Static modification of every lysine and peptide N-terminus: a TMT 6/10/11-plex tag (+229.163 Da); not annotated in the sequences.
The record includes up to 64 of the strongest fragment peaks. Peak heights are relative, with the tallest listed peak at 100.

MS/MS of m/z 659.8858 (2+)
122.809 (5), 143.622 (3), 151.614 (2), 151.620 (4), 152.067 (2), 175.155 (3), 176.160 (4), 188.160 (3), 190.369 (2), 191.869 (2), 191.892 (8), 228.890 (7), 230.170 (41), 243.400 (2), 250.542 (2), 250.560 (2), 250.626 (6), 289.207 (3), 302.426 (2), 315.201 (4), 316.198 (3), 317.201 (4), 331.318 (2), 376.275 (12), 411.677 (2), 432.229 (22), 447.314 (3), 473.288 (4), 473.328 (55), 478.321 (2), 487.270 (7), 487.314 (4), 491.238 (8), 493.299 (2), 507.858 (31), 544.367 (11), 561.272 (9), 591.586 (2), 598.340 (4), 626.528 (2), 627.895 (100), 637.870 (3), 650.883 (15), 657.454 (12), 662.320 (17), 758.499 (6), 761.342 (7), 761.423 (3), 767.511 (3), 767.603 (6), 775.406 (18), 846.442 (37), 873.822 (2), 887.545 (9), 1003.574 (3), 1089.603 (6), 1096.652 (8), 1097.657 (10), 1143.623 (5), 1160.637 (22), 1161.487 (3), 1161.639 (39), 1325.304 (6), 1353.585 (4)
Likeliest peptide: SDETLAPK (confidence 99%)
Formula: C52[13C]8H101N11[15N]2O19 | Calculated monoisotopic mass: 1317.7546 Da | Bonds covered: 7 of 7 | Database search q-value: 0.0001 | Precursor neutral mass: 1317.757 Da | Order not shown by the fragments: none
Interpreted peaks: 230.170 is intact tag; 289.207 is a(1); 317.201 is b(1); 376.275 is y(1); 432.229 is b(2); 473.328 is y(2); 544.367 is y(3); 561.272 is b(3); 650.883 is parent-H2O^2+; 657.454 is y(4); 662.320 is b(4); 758.499 is y(5); 775.406 is b(5); 846.442 is b(6); 887.545 is y(6)

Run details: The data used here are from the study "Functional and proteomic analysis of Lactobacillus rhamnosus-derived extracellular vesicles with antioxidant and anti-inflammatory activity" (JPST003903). Source species: Lacticaseibacillus rhamnosus. Sample details: strain: BS-Pro-8 (KCTC 15876BP); material: bacterial vesicles (extracellular vesicles and cell-derived vesicles, pooled); method: TMT 6-plex, nano-LC C18, Orbitrap Exploris 480; tmt channels: extracellular vesicles and cell-derived vesicles. Enzymatic digestion was performed using trypsin. Ions fragmented via HCD.